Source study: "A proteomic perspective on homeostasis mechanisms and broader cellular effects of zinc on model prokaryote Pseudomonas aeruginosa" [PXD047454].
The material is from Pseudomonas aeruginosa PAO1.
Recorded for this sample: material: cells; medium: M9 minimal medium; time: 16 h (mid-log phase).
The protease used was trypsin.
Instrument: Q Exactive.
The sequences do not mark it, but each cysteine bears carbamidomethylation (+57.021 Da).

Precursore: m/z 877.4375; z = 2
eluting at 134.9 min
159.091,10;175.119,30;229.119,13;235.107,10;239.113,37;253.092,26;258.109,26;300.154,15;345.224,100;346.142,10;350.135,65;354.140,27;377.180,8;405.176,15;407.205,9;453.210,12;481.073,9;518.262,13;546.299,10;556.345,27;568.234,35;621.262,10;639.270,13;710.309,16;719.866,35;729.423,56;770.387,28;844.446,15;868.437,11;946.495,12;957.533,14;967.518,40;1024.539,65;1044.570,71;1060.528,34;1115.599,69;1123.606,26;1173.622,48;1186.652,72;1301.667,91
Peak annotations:
| m/z | ion |
|---|---|
| 175.119 | y1 |
| 345.224 | y3 |
| 729.423 | y7 |
| 844.446 | y8 |
| 957.533 | y9 |
| 1044.570 | y10 |
| 1115.599 | y11 |
| 1186.652 | y12 |
| 1301.667 | y13 |
| 719.866 | y14 2+ |
| 770.387 | y15 2+ |
| 453.210 | b4 |
| 568.234 | b5 |
| 639.270 | b6 |
| 710.309 | b7 |
| 621.262 | b6-H2O |
| 868.437 | parent-H2O 2+ |
| 229.119 | int(LD) |
| 239.113 | int(TH) |
| 253.092 | int(HD) |
| 258.109 | int(DAA) |
| 354.140 | int(DTH) |
Call: VDTHDAASLDGLVDGIR
Confidence in the match: near certain, 99%
Modifications: none
Precursor mass error: -2.2 ppm
Intensity explained: 65%
Bond coverage: 11 of 16
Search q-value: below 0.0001
Stretches of unproven order: V1-D2, G11-D14, G15-I16
Likely interfering peptide: AYDMVLNGTELGGGSIR (2+, m/z 876.93): b2 235.107, b3 350.135, y6 546.299, y10 946.495, y11 1060.528, y12 1173.622